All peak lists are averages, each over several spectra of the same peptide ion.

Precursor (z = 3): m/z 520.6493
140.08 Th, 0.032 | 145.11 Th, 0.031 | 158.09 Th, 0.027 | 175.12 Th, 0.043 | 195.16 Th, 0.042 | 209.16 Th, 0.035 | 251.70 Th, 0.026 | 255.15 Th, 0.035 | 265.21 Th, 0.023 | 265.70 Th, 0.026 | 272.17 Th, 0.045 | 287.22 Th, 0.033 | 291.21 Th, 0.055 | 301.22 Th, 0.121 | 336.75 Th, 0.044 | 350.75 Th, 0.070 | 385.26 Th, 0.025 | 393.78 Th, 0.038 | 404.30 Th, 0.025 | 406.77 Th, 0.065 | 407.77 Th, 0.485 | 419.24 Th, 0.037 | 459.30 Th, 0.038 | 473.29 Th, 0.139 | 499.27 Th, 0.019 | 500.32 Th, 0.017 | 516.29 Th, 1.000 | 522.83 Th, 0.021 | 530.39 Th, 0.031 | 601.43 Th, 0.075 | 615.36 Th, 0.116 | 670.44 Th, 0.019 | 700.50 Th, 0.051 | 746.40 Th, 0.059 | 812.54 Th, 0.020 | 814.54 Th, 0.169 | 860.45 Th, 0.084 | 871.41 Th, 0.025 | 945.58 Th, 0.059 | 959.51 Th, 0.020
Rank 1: [iTRAQ4plex]-K[iTRAQ4plex]LAVNMVPFPR, 99%
Modified residues: an iTRAQ 4-plex tag on the N-terminus and an iTRAQ 4-plex tag on K1 | Formula: C67[13C]6H122N18[15N]2O15S | Monoisotopic mass: 1558.9261 Da | Intensity explained: 84% | Cleavages seen: 10 of 10 | Order not shown by the fragments: none
Assignments:
516.29,y4
407.77,b5^2
814.54,b5
473.29,b6^2
301.22,b3^2
615.36,y5
860.45,y7
601.43,b3
350.75,b4^2
746.40,y6
945.58,b6
700.50,b4
272.17,y2
175.12,y1
419.24,y3
209.16,b1^2
255.15,y2-NH3
145.11,cleaved tag
530.39,b2
158.09,y1-NH3
265.70,b2^2
522.83,b7^2
959.51,y8
499.27,y4-NH3

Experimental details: Species of origin: Plasmodium falciparum. Precursor fragmentation: HCD.